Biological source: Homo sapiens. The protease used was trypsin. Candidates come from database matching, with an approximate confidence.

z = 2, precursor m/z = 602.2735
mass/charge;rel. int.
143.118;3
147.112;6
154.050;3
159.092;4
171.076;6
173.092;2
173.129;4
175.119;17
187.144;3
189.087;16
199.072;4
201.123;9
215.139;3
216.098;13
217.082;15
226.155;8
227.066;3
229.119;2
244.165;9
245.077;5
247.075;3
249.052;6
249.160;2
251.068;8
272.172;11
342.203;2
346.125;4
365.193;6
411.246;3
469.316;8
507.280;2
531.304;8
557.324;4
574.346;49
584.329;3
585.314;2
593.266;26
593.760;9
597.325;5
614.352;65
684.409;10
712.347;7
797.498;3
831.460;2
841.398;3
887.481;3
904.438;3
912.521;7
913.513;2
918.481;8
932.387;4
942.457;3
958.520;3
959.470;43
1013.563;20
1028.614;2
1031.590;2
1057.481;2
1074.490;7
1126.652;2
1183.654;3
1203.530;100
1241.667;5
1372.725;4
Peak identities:
175.119 → y1+ +R
272.172 → y2+ +P
614.352 → y4+ +WR
365.193 → y5++ +D
959.470 → y7+ +TE
1074.490 → y8+ +D
245.077 → b2+ +ED
346.125 → b3+ +T
411.246 → y3-NH3+
597.325 → y4-NH3+
712.347 → y5-NH3+
841.398 → y6-NH3+
227.066 → b2-H2O+
217.082 → a2+
593.266 → precursor-H2O++
593.760 → precursor-NH3++
159.092 → immonium W
Shortlist: {"EDTEDWRPR": "99%"}
Chemical formula: C50H74N16O19 | Backbone bonds with an ion: 7 of 8 | Protein: PDZ and LIM domain protein 5 (PDLIM5, Q96HC4) | Position in protein: 266-274 | Protein's organism: Homo sapiens | Measured neutral mass: 1202.532 Da